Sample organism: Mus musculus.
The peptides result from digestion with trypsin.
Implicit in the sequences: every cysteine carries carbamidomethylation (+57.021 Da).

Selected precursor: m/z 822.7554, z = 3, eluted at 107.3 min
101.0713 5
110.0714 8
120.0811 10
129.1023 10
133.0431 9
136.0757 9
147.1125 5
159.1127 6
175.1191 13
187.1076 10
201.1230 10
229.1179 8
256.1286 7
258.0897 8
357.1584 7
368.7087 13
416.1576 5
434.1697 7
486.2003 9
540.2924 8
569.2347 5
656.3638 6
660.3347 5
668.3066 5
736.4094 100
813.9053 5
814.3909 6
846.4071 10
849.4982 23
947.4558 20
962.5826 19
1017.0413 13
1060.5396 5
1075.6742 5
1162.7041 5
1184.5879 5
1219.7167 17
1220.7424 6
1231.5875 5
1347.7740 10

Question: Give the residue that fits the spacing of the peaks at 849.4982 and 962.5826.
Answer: The distance between the peaks is 113.0844, which fits the residue mass of leucine or isoleucine (L/I), 113.0841.

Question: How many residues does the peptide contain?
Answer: 22 residues.

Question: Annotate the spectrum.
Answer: y_1 +R at 175.1191, y_4 +HVE at 540.2924, y_6 +PV at 736.4094, y_6++ at 368.7087, y_7 +I at 849.4982, y_8 +L at 962.5826, y_9 +L at 1075.6742, y_10 +S at 1162.7041, y_11 +G at 1219.7167, y_12 +Q at 1347.7740, y_18++ at 1017.0413, b_2 +VS at 187.1076, b_4 +SC at 434.1697, b_3-H2O at 256.1286, b_4-H2O at 416.1576, a_2 at 159.1127, int(TV) at 201.1230, int(VE) at 229.1179, int(CP) at 258.0897, int(PCV) at 357.1584, int(PCVE) at 486.2003, Imm-Q at 101.0713, Imm-H at 110.0714, Imm-C(cam) at 133.0431

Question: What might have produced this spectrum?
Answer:
1) VSSCPCVETVQGSLLIPVHVER (confident, 99%)

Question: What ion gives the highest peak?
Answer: The signal at m/z 736.4094 corresponds to y_6, namely the last 6 residues (PVHVER), charge 1+.